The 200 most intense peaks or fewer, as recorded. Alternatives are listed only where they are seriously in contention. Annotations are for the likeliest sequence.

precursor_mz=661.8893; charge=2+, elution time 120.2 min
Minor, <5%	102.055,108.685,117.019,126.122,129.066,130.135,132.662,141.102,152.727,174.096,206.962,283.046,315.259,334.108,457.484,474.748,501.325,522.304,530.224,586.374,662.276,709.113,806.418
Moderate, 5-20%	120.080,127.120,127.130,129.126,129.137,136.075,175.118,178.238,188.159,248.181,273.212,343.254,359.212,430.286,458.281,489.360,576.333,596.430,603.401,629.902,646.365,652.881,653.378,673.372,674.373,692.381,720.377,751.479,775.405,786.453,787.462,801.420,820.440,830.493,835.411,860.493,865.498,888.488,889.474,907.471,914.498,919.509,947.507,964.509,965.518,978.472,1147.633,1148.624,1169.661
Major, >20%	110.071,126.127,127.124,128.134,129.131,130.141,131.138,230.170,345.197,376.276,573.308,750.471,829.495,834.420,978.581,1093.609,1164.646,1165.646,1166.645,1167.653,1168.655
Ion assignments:
376.276 y1 +K[TMT6plex]
489.360 y2 +L
603.401 y3 +N
750.471 y4 +F
865.498 y5 +D
978.581 y6 +L
345.197 b1 +[TMT6plex]-D
458.281 b2 +L
573.308 b3 +D
720.377 b4 +F
834.420 b5 +N
947.507 b6 +L
586.374 y3-17
430.286 a2
692.381 a4
919.509 a6
652.881 prec-18^2+
653.378 prec-17^2+
120.080 F immonium
230.170 cleaved tag
126.122 tag reporter
126.127 tag reporter
127.120 tag reporter
127.124 tag reporter
127.130 tag reporter
128.134 tag reporter
129.126 tag reporter
129.131 tag reporter
129.137 tag reporter
130.135 tag reporter
130.141 tag reporter
131.138 tag reporter
751.479 y4 isotope
Best hit: [TMT6plex]-DLDFNLK[TMT6plex] (0.99)
Theoretical neutral mass: 1321.7647 Da; Precursor error: -0.5 ppm; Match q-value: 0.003; Protein: AHNAK nucleoprotein (AHNAK, A0ABI8ARF9); Location: 4299-4305; Order not fixed by the main ion series: none

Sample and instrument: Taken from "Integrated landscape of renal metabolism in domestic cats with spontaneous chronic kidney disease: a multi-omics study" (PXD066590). Sample source (organism): Felis catus. Conditions of this sample: material: kidney cortex. The proteins had been digested by trypsin. The measurements were made on Orbitrap Fusion Lumos.